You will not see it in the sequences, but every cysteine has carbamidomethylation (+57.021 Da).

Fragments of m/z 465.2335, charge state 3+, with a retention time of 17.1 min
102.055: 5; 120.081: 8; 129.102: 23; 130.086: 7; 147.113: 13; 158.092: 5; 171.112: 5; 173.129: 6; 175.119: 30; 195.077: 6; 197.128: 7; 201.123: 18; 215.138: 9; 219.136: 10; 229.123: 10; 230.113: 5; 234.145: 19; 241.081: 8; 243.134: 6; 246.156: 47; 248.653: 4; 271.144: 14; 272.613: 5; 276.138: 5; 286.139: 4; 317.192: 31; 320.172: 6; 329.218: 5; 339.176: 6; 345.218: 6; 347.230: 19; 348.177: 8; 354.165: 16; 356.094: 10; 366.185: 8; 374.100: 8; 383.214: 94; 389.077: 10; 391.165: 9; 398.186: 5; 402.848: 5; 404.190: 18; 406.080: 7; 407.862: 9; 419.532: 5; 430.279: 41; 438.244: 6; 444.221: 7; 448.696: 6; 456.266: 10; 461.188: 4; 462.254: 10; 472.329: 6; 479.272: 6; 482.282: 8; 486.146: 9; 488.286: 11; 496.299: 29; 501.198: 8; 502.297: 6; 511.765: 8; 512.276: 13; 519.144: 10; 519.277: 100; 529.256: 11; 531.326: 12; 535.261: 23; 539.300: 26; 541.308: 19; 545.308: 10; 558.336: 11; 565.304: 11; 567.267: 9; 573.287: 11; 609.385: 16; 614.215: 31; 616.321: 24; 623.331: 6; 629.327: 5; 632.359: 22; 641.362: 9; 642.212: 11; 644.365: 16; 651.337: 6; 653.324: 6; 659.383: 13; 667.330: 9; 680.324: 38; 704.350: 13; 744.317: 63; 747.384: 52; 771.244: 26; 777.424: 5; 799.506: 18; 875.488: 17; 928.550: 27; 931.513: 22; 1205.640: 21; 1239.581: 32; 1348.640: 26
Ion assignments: y(5) at 519.277; b(6)-H2O at 744.317; y(7) at 747.384; y(1)-H2O at 129.102; y(6) at 632.359; y(2) at 234.145; y(3) at 347.230; y(8) at 875.488; b(3)-H2O at 354.165; y(1) at 147.113; y(4) at 462.254; int M(ox)KD at 391.165; y(9)^2 at 511.765; b(2)-H2O at 241.081; b(4)-H2O at 501.198; y(1)-NH3 at 130.086; y(8)^2 at 438.244; y(3)-H2O at 329.218; a(1) at 102.055; int DIG at 286.139
Proposed peptide: EELM(ox)KDIGDLSK
Certainty: secure, 99%
Modifications: oxidation on M4
Elemental formula: C58H100N14O23S
Monoisotopic mass: 1392.6806 Da
Precursor mass error: -1.4 ppm
Protein match: Cyanobacterial aminoacyl-tRNA synthetase CAAD domain-containing protein (CHLRE_05g233950v5, A0A2K3DRS1)
Taxon: Chlamydomonas reinhardtii
Precursor neutral mass: 1392.679 Da

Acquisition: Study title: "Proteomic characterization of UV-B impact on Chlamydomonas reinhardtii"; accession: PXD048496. The sample analysed here came from Chlamydomonas reinhardtii. Recorded for this sample: material: cells, membrane-enriched pellet; treatment: control (UV-B blocked); time: 16 h; medium: High Salt Medium. Digestion: trypsin. Data acquired on Q Exactive HF.